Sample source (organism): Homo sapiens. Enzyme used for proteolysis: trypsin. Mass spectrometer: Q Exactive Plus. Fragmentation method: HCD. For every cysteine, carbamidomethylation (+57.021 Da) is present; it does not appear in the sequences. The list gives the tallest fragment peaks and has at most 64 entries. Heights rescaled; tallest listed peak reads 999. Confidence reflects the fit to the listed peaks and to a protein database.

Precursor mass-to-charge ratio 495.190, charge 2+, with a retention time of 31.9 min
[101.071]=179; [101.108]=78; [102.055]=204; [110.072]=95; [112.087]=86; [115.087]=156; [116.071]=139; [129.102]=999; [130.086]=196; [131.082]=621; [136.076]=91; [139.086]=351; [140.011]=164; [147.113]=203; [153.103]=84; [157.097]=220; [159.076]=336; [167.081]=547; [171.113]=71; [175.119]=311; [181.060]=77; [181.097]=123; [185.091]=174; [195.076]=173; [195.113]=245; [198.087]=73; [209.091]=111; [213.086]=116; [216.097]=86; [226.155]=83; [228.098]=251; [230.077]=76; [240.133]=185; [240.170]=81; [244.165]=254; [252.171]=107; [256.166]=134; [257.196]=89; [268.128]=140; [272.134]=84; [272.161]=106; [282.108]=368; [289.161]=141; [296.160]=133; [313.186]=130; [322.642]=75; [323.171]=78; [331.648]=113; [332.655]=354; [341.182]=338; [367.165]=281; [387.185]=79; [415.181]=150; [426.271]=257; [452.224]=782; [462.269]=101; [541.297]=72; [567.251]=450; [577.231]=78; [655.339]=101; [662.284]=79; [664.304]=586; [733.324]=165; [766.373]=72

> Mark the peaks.
175.119	y1+
289.161	y2+
452.224	y3+
567.251	y4+
664.304	y5+
332.655	y5++
159.076	b2+
272.134	y2-NH3+
733.324	y6-H3PO4+
367.165	y6-H3PO4++
228.098	b3-H3PO4+
131.082	a2+
112.087	imm R-NH3
136.076	imm Y

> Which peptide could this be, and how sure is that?
  SAS[+79.9663]PDYNR (99%)

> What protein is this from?
E3 ubiquitin-protein ligase TRIP12 (TRIP12, Q14669), residues 75 to 82.